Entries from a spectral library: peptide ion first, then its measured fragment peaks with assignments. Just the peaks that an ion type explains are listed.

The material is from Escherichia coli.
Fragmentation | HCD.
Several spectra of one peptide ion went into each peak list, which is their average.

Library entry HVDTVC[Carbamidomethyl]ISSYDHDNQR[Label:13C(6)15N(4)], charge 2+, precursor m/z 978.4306
(101.07, 2.0) imm(Q)
(110.07, 100.0) imm(H)
(133.04, 2.2) imm(C(cam))
(185.13, 8.7) y1
(209.14, 76.5) a2
(215.10, 1.7) internal VD
(217.08, 1.7) internal DT
(237.13, 45.7) b2
(313.18, 2.9) y2
(334.15, 17.7) b3-H2O
(352.16, 11.7) b3
(410.20, 3.5) y3-NH3
(427.23, 31.8) y3
(435.20, 14.5) b4-H2O
(453.21, 9.6) b4
(524.28, 4.3) a5
(534.27, 7.3) b5-H2O
(542.25, 5.2) y4
(552.28, 4.3) b5
(679.31, 48.0) y5
(684.31, 1.8) a6
(712.31, 4.5) b6
(794.34, 4.5) y6
(957.40, 2.8) y7
(1044.43, 5.4) y8
(1113.45, 2.3) y9-H2O
(1131.47, 16.0) y9
(1244.55, 6.4) y10
(1387.55, 1.9) y11-NH3
(1404.58, 10.6) y11
(1503.64, 2.9) y12
(1604.69, 3.1) y13
(1719.71, 6.6) y14
Estimated confidence: 99%